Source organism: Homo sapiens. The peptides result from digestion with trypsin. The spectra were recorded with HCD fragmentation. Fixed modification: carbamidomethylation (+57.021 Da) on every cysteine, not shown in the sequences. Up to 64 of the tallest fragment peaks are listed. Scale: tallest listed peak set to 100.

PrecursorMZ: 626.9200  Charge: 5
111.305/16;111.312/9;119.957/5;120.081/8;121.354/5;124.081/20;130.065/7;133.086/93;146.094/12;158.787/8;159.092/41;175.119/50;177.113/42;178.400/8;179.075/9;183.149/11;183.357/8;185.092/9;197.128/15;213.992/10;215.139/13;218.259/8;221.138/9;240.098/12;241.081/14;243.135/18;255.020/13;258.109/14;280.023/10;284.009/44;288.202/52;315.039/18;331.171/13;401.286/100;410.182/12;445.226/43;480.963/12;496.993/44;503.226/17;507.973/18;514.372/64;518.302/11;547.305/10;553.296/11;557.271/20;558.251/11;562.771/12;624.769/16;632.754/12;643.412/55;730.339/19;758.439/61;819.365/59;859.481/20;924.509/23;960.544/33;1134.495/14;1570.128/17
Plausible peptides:
#1 SSRPEFDWQDPLVLEEQLTTDEILIR with an M+1 precursor (confidence 85%)
Molecular formula: C139H217N35O47
Explained intensity: 53%
Organism: Homo sapiens
Measured neutral mass: 3129.564 Da (M+1 peak)
Residues whose order the peaks leave open: S1-R3, P4-E5, F6-D7, Q9-D10, P11-L18
Labelled peaks:
y3: 401.286
y4: 514.372
y6: 758.439
b7: 819.365
y5: 643.412
y2: 288.202
y1: 175.119
imm. W: 159.092
y8: 960.544
b5: 557.271
y7: 859.481
int LE: 243.135
b8^2+: 503.226
b10^2+: 624.769
int LT-H2O: 197.128
int EQ: 258.109
int LT: 215.139
b3: 331.171
int EQ-H2O: 240.098
b7^2+: 410.182
b9-H2O^2+: 558.251
imm. F: 120.081